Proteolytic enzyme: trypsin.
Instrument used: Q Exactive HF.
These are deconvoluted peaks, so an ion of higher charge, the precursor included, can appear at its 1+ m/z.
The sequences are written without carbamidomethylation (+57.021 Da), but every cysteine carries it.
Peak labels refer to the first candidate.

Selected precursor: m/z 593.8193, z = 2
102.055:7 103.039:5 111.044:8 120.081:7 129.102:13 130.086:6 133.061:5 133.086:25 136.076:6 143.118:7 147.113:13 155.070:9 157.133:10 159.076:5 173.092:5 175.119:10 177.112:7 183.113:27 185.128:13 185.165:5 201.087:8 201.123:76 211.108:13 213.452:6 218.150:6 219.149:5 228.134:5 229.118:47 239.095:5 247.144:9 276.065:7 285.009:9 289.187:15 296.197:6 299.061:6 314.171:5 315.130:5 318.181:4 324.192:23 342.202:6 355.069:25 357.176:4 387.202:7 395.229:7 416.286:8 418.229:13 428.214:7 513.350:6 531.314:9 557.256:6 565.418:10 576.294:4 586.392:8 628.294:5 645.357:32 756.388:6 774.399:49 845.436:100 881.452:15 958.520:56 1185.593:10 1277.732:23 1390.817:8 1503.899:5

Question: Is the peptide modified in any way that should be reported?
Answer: No.

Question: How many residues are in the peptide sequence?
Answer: 11 residues.

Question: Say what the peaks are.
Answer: {"y1": 147.113, "y2": 218.150, "y3": 289.187, "y4": 418.229, "y5": 531.314, "y6": 645.357, "y7": 774.399, "y8": 845.436, "y9": 958.520, "b2": 229.118, "b3": 342.202, "y1-H2O": 129.102, "y1-NH3": 130.086, "y7-H2O": 756.388, "b2-H2O": 211.108, "b3-H2O": 324.192, "b4-H2O": 395.229, "a1": 102.055, "a2": 201.123, "int. IA-CO": 157.133, "int. AE-CO": 173.092, "int. IA": 185.128, "int. AE": 201.087, "int. NL": 228.134, "int. IAE": 314.171, "int. AEN": 315.130, "int. ENL": 357.176, "int. IAEN": 428.214}

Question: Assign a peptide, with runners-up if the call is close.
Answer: EVIAENLEAAK
Confidence in the match: almost certain, 99%

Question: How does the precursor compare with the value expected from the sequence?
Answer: Calc. m/z 593.8193, error -0.1 ppm.